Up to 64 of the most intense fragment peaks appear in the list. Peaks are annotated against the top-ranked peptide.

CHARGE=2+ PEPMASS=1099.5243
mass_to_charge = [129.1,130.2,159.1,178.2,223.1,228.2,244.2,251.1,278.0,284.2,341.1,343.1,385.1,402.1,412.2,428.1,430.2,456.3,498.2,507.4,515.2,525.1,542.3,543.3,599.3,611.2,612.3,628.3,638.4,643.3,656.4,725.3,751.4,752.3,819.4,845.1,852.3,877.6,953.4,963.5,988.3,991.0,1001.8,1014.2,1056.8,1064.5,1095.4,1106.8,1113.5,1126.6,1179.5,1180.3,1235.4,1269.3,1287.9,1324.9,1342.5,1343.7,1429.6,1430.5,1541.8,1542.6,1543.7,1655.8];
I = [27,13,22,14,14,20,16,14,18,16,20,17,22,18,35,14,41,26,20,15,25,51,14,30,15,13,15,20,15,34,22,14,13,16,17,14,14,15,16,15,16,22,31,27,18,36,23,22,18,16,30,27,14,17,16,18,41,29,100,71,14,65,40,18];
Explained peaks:
y1-H2O: 129.1
y2: 278.0
b5-H2O: 412.2
b5: 430.2
a6: 515.2
b6-H2O or y4-NH3: 525.1
y4: 542.3
b6: 543.3
a7: 628.3
b7-H2O: 638.4
y5: 643.3
b7: 656.4
b8-H2O: 751.4
y14-H2O++: 819.4
y9: 1064.5
y10: 1179.5
y10 iso1: 1180.3
y11: 1342.5
y11 iso1: 1343.7
y12: 1429.6
y12 iso1: 1430.5
y13: 1542.6
y13 iso1: 1543.7
y14: 1655.8
Peptide call: LSDGGLLLSYDGNSYTTYMK
Match probability: 0.99
Lower-ranked matches: none close
Modified residues: none
Calculated monoisotopic mass: 2197.0249 Da
Precursor mass error: +4.2 ppm
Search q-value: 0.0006
Taxon: Xenopus laevis
Observed mass: 2197.034 Da
Residues whose order the peaks leave open: L1-G5, G12-Y15, T17-Y18, M19-K20

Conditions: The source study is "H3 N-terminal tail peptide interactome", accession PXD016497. The sample was obtained from Xenopus laevis. Experimental condition: material: egg extract; extract: biotinylated H3.3 N-terminal tail peptide pull-down, streptavidin beads. enzyme=trypsin. The instrument was Orbitrap Fusion, and the fragmentation method was HCD. Low-resolution MS/MS; allow 0.5 m/z on fragment masses.